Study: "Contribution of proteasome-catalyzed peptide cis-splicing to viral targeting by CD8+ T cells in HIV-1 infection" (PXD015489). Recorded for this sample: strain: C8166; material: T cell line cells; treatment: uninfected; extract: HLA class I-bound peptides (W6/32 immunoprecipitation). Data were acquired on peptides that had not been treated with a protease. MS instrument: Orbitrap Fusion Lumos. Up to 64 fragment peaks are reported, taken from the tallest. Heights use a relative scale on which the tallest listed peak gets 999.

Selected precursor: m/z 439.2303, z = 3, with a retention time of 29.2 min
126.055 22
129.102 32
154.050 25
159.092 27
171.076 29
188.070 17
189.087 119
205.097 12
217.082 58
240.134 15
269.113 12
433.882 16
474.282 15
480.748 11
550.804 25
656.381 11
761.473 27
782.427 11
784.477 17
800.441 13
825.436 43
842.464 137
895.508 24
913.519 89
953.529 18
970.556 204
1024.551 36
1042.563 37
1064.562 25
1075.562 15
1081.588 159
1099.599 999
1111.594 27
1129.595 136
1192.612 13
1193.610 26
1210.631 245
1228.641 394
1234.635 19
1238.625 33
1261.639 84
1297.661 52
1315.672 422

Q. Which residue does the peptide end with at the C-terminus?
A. Tryptophan, symbol W.

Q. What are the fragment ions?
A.
- y1 +W, 205.097
- y3 +RL, 474.282
- y6 +PRD, 842.464
- y7 +K, 970.556
- y8 +E, 1099.599
- y9 +E, 1228.641
- b2 +SE, 217.082
- b9, 1111.594
- y6-17, 825.436
- y7-17, 953.529
- y8-18, 1081.588
- y9-18, 1210.631
- a2, 189.087
- p, 1315.672
- imm W, 159.092

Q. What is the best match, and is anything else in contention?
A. SEEKPRDRLW (high)

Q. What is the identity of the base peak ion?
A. Peak at m/z 1099.599, assigned y8: the last 8 residues (EKPRDRLW), charge 1+.

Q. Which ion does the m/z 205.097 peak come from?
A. That's y1 at m/z 205.097, in other words the last residue (W), charge 1+.

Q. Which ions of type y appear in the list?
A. y1, y3, y6, y7, y8 and y9.

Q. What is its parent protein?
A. C-myc promoter-binding protein (DENND4A, Q7Z401), residues 1271 to 1280.